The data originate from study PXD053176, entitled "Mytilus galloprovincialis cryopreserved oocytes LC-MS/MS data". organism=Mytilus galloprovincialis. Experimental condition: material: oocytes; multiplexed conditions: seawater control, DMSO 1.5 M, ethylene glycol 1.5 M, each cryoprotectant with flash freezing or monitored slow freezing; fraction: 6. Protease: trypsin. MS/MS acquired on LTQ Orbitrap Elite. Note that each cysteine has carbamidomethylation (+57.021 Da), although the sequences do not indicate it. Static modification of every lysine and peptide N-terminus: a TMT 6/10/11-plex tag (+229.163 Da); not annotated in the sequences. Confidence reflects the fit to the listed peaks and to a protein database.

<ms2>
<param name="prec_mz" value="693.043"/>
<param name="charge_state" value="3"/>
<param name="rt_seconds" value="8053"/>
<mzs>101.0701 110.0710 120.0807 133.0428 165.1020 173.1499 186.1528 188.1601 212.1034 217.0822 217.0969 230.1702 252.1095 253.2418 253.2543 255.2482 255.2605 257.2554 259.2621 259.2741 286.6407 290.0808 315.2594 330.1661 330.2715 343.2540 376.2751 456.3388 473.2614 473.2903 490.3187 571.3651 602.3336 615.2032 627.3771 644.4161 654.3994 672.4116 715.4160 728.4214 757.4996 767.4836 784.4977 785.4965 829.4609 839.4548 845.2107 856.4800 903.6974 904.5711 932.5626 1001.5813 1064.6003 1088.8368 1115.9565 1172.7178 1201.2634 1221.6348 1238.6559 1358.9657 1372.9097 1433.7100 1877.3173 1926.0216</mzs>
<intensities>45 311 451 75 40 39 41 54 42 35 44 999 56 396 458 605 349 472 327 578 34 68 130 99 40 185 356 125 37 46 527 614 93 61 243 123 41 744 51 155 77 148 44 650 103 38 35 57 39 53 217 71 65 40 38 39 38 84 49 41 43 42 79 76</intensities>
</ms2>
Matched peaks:
m/z 376.2751: y1 +K
m/z 490.3187: y2 +N
m/z 627.3771: y3 +H
m/z 728.4214: y4 +T
m/z 856.4800: y5 +Q
m/z 343.2540: b1 +I
m/z 456.3388: b2 +L
m/z 571.3651: b3 +D
m/z 672.4116: b4 +T
m/z 785.4965: b5 +I
m/z 932.5626: b6 +F
m/z 1221.6348: b8 +CE
m/z 473.2903: y2-NH3
m/z 839.4548: y5-NH3
m/z 654.3994: b4-H2O
m/z 767.4836: b5-H2O
m/z 1433.7100: b10-NH3
m/z 315.2594: a1
m/z 644.4161: a4
m/z 757.4996: a5
m/z 904.5711: a6
m/z 217.0822: int(DT)
m/z 252.1095: int(HN)
m/z 290.0808: int(CE)
m/z 330.1661: int(LDT)
m/z 101.0701: Imm-Q
m/z 110.0710: Imm-H
m/z 120.0807: Imm-F
m/z 133.0428: Imm-C(cam)
m/z 230.1702: intact tag
Assignment: ILDTIFCEQTHNK (confident, 99%)
PTMs: only the fixed ones
Chemical formula: C86[13C]8H151N21[15N]2O27S
Bonds covered: 11 of 12